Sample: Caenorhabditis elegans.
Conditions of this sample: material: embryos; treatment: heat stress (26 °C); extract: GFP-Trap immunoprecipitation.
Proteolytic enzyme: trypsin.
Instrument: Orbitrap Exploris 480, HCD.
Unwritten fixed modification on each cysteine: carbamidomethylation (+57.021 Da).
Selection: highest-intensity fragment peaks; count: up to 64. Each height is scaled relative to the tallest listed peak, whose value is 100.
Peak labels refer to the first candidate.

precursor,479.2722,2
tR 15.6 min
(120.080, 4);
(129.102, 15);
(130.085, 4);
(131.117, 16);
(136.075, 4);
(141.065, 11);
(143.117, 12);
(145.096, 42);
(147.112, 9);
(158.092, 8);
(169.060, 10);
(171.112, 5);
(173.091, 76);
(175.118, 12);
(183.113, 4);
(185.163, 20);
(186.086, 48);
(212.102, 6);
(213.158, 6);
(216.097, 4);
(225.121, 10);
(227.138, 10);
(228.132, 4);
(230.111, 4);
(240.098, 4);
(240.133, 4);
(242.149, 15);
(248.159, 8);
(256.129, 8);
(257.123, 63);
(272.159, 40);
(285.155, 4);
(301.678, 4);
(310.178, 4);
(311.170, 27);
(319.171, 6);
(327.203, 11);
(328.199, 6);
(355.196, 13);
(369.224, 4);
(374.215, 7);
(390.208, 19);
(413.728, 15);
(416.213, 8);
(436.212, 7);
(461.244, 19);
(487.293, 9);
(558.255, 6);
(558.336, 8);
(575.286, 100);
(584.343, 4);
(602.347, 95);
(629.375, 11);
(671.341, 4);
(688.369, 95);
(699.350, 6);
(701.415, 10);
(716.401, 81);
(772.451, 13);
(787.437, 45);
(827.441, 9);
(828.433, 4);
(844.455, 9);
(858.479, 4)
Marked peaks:
- y1-H2O, 129.102
- y1-NH3, 130.085
- y1, 147.112
- a2, 158.092
- b2-NH3, 169.060
- b2, 186.086
- b3-NH3, 240.098
- y2, 248.159
- int(PSA), 256.129
- b3, 257.123
- int(AVT), 272.159
- int(NAV), 285.155
- y6²⁺, 301.678
- int(AVPS), 355.196
- b5-NH3, 436.212
- y6-H2O, 584.343
- y6, 602.347
- y7, 701.415
- y8, 772.451
Top candidate: ANAVPSAVTK - 0.99
Modified residues: none
Chemical formula: C41H72N12O14
Monoisotopic mass: 956.5291 Da
Precursor error: +0.8 ppm
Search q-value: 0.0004
Precursor neutral mass: 956.530 Da